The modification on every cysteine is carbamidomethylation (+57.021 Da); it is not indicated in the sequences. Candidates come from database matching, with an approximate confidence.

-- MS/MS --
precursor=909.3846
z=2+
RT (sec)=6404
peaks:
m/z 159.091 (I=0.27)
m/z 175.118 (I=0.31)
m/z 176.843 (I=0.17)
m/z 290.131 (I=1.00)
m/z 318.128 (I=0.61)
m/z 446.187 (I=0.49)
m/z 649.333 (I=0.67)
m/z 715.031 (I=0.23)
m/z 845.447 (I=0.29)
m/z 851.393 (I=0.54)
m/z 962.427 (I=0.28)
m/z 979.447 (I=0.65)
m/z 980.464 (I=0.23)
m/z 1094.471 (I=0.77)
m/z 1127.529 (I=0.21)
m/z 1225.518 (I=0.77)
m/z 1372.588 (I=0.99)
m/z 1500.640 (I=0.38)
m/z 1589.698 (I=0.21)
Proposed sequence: MWQFMDQSDIETMR (0.99)
Precursor mass error: -2.0 ppm
Species: Homo sapiens
Precursor neutral mass: 1816.755 Da
Order not shown by the fragments: M1-W2, S8-D9, I10-M13
Explained peaks: a2 (290.131); y11 (1372.588); y9 (1094.471); y10 (1225.518); y5 (649.333); y8 (979.447); b2 (318.128); y7 (851.393); b3 (446.187); y12 (1500.640); y1 (175.118); y8-NH3 (962.427); imm W (159.091)

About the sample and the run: Origin (species): Homo sapiens. Sample conditions: material: retinal pigment epithelium, organelle-enriched fraction; clinical group: early AMD (Minnesota Grading System stage 2). Proteins were proteolysed with trypsin. Instrument of acquisition: Orbitrap Fusion Lumos.